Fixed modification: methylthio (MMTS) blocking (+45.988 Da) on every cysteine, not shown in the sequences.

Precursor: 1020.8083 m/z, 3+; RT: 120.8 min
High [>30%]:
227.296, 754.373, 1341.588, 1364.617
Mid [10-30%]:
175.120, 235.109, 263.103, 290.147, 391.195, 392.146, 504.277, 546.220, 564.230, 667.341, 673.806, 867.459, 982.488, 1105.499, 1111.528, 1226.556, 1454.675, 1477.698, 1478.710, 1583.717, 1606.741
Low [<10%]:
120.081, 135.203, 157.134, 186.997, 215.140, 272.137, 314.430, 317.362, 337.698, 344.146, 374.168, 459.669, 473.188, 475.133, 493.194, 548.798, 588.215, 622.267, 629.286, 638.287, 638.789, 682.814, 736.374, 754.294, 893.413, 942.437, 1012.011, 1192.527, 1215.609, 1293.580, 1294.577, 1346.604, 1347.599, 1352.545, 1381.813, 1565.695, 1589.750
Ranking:
#1 DFETAIQHYSTAIEIDDEDISYLTN[Deamidated]R (near certain, 98%)
Modified residues: deamidation on N25; Theoretical neutral mass: 3059.3884 Da; Matched intensity: 77%; Bond coverage: 22 of 25; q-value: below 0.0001; Neutral mass: 3059.403 Da; Order taken from the database: D1-F2, I6-H8
Fragment matches:
| m/z | ion |
|---|---|
| 120.081 | imm. F |
| 175.120 | y1 |
| 215.140 | internal-LT |
| 235.109 | a2 |
| 263.103 | b2 |
| 272.137 | y2-H2O |
| 290.147 | y2 |
| 344.146 | internal-IDD |
| 374.168 | y3-NH3 |
| 391.195 | y3 |
| 392.146 | b3 |
| 473.188 | internal-EIDD |
| 475.133 | internal-DDED |
| 493.194 | b4 |
| 504.277 | y4 |
| 546.220 | b5-H2O |
| 564.230 | b5 |
| 638.287 | b11-H2O++ |
| 638.789 | b11-H2O++ 13C |
| 667.341 | y5 |
| 673.806 | b12-H2O++ |
| 682.814 | b12++ |
| 736.374 | y6-H2O |
| 754.373 | y6 |
| 867.459 | y7 |
| 942.437 | b8 |
| 982.488 | y8 |
| 1105.499 | b9 |
| 1111.528 | y9 |
| 1192.527 | b10 |
| 1226.556 | y10 |
| 1293.580 | b11 |
| 1294.577 | b11 13C |
| 1341.588 | y11 |
| 1346.604 | b12-H2O |
| 1347.599 | b12-NH3 |
| 1364.617 | b12 |
| 1454.675 | y12 |
| 1477.698 | b13 |
| 1478.710 | b13 13C |
| 1565.695 | y13-H2O |
| 1583.717 | y13 |
| 1606.741 | b14 |

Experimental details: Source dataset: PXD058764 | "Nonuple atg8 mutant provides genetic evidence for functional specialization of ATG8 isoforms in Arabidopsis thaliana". The sample material stems from Arabidopsis thaliana. Seedlings in ½ MS or nitrogen-free ½ MS overnight, 50 µM biotin 1 h; streptavidin pull-down, on-bead trypsin digestion; nanoLC C18 120 min gradient, Orbitrap Exploris 480 DDA with FAIMS (CV −45/−60/−75 V). Sample conditions: strain: Col-0; material: seedlings, 7-day-old; extract: streptavidin pull-down of biotinylated proteins, on-bead trypsin digest. Digest: trypsin. The spectra come from Orbitrap Exploris 480, and fragmentation was by HCD.